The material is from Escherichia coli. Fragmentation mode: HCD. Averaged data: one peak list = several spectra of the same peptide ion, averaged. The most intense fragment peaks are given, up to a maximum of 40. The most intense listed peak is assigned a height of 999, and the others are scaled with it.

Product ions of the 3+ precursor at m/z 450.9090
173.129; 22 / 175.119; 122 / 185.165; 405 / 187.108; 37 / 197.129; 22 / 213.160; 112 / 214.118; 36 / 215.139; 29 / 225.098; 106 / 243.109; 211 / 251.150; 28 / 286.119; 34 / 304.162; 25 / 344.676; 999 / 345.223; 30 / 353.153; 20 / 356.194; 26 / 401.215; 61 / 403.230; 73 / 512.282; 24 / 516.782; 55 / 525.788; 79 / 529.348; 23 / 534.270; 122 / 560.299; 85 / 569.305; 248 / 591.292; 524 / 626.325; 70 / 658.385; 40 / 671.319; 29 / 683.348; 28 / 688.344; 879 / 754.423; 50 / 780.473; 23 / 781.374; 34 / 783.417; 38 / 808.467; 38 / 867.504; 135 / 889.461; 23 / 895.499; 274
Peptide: GGVSLRPGDGVIHS (high)
Modifications: none; Elemental formula: C57H95N19O19; Theoretical neutral mass: 1349.7052 Da; Share of listed intensity explained: 17%; Bond coverage: 5 of 13; Protein match: Aconitate hydratase B (acnB, P36683)
Peaks accounted for:
  569.305 y11^2+
  243.109 y2
  225.098 y2-H2O
  560.299 y11-H2O^2+
  525.788 y10^2+
  516.782 y10-H2O^2+
  214.118 b3
  356.194 y3
  512.282 y5